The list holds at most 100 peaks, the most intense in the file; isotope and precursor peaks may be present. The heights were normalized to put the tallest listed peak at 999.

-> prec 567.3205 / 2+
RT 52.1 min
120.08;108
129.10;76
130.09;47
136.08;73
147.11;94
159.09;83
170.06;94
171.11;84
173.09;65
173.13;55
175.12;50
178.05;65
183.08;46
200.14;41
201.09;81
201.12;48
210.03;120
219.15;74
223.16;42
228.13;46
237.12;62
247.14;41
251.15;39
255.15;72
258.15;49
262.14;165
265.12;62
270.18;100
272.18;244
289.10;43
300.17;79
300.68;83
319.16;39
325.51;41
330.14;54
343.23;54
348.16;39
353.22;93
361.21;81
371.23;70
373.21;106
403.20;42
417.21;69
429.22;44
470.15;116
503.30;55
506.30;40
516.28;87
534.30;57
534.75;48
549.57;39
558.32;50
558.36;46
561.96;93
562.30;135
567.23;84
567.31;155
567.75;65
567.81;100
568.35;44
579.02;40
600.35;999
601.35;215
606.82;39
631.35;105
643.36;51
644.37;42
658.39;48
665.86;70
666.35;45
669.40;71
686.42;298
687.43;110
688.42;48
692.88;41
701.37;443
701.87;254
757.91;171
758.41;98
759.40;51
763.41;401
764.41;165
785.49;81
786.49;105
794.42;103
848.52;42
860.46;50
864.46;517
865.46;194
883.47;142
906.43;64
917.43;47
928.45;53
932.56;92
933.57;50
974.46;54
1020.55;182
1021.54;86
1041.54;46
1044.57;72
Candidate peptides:
1) LGVTYPTINR (prob. 0.99)
Bonds covered: 7 of 9 | Taxon: Dehalococcoides mccartyi | Order taken from the database: T7-N9
Ion assignments: 175.12 = y1 +R | 503.30 = y4 +TIN | 600.35 = y5 +P | 300.68 = y5 2+ | 763.41 = y6 +Y | 864.46 = y7 +T | 1020.55 = y9 +GV | 171.11 = b2 +LG | 270.18 = b3 +V | 371.23 = b4 +T | 534.30 = b5 +Y | 631.35 = b6 +P | 373.21 = y6-H2O 2+ | 353.22 = b4-H2O | 516.28 = b5-H2O | 343.23 = a4 | 506.30 = a5 | 558.32 = p-H2O 2+ | 258.15 = GVT internal | 136.08 = imm. Y | 601.35 = y5 iso1 | 764.41 = y6 iso1 | 865.46 = y7 iso1 | 1021.54 = y9 iso1
Probably mixed in: EAFVQQALVK (2+, m/z 566.82): 147.11 = y1 | 201.09 = b2 | 348.16 = b3 | 558.36 = y5 | 686.42 = y6 | 785.49 = y7 | 932.56 = y8

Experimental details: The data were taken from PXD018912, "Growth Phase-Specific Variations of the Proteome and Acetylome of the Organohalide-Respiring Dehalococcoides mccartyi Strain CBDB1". Organism of origin: Dehalococcoides mccartyi CBDB1. Recorded for this sample: strain: CBDB1; material: cells; medium: carbonate-buffered synthetic medium with acetate, hydrogen and 1,2,3-trichlorobenzene. Proteins were cut into peptides with trypsin.